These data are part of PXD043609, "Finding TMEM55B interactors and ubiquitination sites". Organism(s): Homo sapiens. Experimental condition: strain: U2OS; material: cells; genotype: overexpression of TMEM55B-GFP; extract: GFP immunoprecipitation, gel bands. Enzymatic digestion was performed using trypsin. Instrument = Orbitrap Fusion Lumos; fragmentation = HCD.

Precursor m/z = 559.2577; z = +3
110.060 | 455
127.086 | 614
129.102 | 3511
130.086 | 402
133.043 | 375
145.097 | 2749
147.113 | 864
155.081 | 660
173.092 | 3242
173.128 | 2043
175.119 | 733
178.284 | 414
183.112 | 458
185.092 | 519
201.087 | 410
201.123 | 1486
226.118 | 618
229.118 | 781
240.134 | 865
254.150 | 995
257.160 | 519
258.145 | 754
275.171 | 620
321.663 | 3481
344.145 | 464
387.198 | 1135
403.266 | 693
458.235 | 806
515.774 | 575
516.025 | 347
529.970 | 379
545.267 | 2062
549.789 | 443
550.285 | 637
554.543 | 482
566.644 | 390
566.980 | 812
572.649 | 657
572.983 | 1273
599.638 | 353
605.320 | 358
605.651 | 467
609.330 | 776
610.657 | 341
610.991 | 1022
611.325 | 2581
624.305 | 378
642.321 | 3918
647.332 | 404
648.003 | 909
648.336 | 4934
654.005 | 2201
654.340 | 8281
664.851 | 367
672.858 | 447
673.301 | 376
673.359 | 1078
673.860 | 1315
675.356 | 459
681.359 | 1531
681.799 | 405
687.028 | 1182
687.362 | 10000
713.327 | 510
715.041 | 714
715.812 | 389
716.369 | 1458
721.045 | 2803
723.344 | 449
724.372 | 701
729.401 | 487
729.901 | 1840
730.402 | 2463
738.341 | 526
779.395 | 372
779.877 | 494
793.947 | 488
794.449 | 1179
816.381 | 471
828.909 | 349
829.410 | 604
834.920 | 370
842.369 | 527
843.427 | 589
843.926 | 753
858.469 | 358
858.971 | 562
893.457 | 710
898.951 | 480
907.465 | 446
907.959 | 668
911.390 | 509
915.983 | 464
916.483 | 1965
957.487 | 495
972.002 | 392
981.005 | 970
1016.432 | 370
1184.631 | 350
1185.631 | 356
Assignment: EALC[+57.0215]KEESSPSAPDR
Estimated confidence: 99%
Formula: C67H110N20O28S | Precursor error: -0.4 ppm | Bonds covered: 8 of 14 | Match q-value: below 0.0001 | Protein's organism: Homo sapiens | Neutral mass: 1674.751 Da | Residues the ladder does not order: E1-A2, C4-E7, P13-D14
Peak assignments:
133.043: C(cam) immonium
173.092: a2
175.119: y1
201.087: b2
321.663: y6^2
387.198: y3
458.235: y4
545.267: y5
624.305: y6-H2O
642.321: y6
681.799: y12^2
713.327: b6-H2O
738.341: y13^2
816.381: y8
842.369: b7-H2O
1016.432: b9-H2O